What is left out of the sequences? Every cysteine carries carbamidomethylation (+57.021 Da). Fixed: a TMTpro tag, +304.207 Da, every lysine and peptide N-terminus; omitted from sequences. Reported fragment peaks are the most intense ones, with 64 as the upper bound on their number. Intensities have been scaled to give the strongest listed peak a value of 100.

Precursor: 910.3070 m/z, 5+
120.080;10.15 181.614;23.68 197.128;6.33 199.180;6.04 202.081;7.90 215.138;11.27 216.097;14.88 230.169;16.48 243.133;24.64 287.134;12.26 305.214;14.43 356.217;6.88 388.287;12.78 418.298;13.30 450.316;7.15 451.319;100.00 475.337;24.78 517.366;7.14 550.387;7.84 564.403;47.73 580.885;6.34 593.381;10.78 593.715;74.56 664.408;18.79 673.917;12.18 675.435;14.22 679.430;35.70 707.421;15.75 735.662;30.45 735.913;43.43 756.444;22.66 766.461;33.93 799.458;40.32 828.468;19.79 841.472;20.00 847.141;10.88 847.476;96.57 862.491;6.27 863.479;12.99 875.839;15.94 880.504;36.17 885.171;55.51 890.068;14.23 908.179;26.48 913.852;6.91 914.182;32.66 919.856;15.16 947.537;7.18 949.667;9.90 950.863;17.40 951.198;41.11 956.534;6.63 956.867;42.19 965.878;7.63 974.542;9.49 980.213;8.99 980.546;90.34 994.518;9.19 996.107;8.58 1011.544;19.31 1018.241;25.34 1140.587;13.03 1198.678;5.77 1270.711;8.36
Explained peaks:
451.319	y1
847.476	b15+++
980.546	b19+++
593.715	b8+++
885.171	b16+++
564.403	y2
956.867	b18+++
799.458	b13+++
880.504	y5
679.430	y3
766.461	y4
914.182	b17+++
1018.241	b20+++
475.337	b3++
243.133	internal LE
756.444	b12+++
828.468	b14+++
1011.544	y6
664.408	b10+++
707.421	b11+++
216.097	internal SQ
305.214	tag ion
890.068	b8++
418.298	b1
1140.587	y7
863.479	y5-NH3
287.134	internal SQA
673.917	b7++
215.138	internal LE-CO
120.080	immonium F
949.667	b3
994.518	y6-NH3
996.107	b10++
1270.711	b15++
202.081	internal NS
517.366	b2
356.217	internal LLE
580.885	b5++
862.491	y5-H2O
1198.678	b13++
Likeliest peptide: IVKPNGEKPDEFESGISQALLELEMNSDLK (prob. 0.99)
Mods: only the fixed ones | Molecular formula: C177[13C]28H336N40[15N]8O63S | Theoretical neutral mass: 4546.4987 Da | Precursor error: -0.0 ppm | Matched intensity: 74% | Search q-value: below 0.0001 | Protein: Small ribosomal subunit protein eS7 (RPS7, P62081) | Precursor neutral mass: 4546.499 Da

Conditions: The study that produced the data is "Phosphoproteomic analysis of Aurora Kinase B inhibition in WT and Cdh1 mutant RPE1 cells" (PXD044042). Sample source (organism): Homo sapiens. The protein sample was treated with trypsin for digestion. Instrument used: Orbitrap Eclipse. Fragmentation used: HCD.